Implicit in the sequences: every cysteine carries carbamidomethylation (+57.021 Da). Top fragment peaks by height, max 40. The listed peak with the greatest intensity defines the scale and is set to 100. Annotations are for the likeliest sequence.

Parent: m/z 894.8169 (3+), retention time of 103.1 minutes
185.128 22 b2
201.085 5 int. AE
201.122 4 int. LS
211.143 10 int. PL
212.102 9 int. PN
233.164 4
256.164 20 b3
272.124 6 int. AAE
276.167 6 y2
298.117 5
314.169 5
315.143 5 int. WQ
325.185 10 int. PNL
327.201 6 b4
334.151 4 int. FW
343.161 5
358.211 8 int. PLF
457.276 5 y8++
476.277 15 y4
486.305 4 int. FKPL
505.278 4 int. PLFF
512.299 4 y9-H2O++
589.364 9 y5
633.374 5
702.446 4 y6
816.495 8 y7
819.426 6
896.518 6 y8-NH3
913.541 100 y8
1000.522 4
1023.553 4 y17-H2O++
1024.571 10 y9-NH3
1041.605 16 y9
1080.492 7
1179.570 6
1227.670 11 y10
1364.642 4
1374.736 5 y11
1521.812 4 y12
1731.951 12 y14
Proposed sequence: ALAAEYGFKPLFFWQPNLLSLTR (prob. 99%)
Mods: none; Mass error: -3.0 ppm; Share of listed intensity explained: 86%; Bond coverage: 14 of 22; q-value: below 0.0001; From protein: SGNH hydrolase-type esterase domain-containing protein (NITMOv2_0347, A0A0K2G773); Protein positions: 280-302; Measured neutral mass: 2681.429 Da; Residues the ladder does not order: A1-L2, E5-K9, P10-L11, S20-L21, T22-R23

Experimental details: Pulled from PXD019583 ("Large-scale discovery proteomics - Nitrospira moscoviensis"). Origin (species): Nitrospira moscoviensis. Cleavage enzyme: trypsin. The mass spectrometer used for acquisition was Q Exactive.